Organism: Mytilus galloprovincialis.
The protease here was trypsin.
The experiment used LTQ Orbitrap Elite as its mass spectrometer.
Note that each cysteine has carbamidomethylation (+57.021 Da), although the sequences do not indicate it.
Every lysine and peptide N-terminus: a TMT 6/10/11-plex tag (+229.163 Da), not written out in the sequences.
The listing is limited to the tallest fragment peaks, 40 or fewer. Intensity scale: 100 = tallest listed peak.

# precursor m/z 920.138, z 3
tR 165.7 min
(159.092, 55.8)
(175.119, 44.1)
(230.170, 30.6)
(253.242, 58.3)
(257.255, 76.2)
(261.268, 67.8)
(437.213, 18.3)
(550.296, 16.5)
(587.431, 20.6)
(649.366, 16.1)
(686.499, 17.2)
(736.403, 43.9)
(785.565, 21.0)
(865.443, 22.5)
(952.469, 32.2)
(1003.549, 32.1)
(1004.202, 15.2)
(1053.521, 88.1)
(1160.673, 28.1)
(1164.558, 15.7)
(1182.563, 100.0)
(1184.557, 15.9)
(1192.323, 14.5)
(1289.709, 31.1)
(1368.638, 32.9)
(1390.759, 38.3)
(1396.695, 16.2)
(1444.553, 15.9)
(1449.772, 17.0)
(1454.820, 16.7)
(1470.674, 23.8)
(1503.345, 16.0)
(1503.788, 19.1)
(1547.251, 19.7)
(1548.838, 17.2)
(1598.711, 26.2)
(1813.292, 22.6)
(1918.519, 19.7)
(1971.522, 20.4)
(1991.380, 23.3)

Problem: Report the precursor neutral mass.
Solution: Mass (neutral) 2757.392 Da, computed as (m/z − 1.00728) × 3.

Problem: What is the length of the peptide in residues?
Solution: The peptide has 19 residues.

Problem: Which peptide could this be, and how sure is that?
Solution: KVVMEDETWETSESVLFDR (prob. 0.99)

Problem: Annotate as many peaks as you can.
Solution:
159.092,imm W
175.119,y1
230.170,intact tag
437.213,y3
550.296,y4
587.431,b1
649.366,y5
686.499,b2
736.403,y6
785.565,b3
865.443,y7
952.469,y8
1053.521,y9
1160.673,b6
1164.558,y10-H2O
1182.563,y10
1289.709,b7
1368.638,y11
1390.759,b8
1598.711,y13